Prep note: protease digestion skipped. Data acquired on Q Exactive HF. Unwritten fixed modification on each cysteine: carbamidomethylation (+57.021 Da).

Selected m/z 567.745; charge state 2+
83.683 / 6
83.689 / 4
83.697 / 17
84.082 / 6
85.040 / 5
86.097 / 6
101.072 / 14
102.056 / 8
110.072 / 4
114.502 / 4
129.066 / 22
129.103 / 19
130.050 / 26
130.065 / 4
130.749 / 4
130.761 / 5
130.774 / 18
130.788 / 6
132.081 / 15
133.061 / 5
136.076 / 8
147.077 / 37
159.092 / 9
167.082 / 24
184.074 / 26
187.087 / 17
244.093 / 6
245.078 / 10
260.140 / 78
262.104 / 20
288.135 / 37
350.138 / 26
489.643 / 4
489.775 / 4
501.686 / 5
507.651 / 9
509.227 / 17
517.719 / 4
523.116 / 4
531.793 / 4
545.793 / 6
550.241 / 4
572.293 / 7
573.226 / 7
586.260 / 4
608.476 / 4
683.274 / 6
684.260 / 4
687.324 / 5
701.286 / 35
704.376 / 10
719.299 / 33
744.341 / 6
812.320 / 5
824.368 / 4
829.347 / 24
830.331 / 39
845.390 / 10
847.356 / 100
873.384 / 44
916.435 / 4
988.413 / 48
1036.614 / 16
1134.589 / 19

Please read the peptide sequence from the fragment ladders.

The neutral mass is 1133.475 Da for the 2+ precursor at m/z 567.745.

y ladder (C-terminus first), start = water + proton (19.018):
y1 147.077: +128.059 = Q
y2 262.104: +115.027 = D
y(n) 719.299: +457.195 = an unresolved gap
y(n) 847.356: +128.057 = Q
Taking the last y ion from MH+ leaves 287.13 = a gap, perhaps M + R, or T + W

Series: b; read from: N-terminus; start: a proton (1.007):
b2 288.135: +287.128 = a gap, perhaps M + R, or T + W
b4 572.293: +284.158 = a gap, perhaps Q + R
b5 687.324: +115.031 = D
b6 744.341: +57.017 = G
b7 873.384: +129.043 = E
b8 988.413: +115.029 = D
(MH+ - H2O) less the final b ion: 128.06 = Q

Between the cleavages of b 572.293 and y 719.299, by the precursor mass: 156.10 = R

Partial sequence: [287.128 Da]QRDGEDQ.

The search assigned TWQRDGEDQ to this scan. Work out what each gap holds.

287.128 Da is TW, whose residues add up to 287.127.
Peptide mass: 1133.474 Da (calculated).

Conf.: 99%
Peak labels: [(847.356, "y7"), (260.140, "a2"), (988.413, "b8"), (873.384, "b7"), (830.331, "y7-NH3"), (288.135, "b2"), (147.077, "y1"), (701.286, "y6-H2O"), (719.299, "y6"), (130.050, "y1-NH3"), (829.347, "y7-H2O"), (129.066, "y1-H2O"), (262.104, "y2"), (101.072, "immonium Q"), (245.078, "y2-NH3"), (845.390, "a7"), (159.092, "immonium W"), (102.056, "immonium E"), (572.293, "b4"), (744.341, "b6"), (244.093, "y2-H2O"), (687.324, "b5")]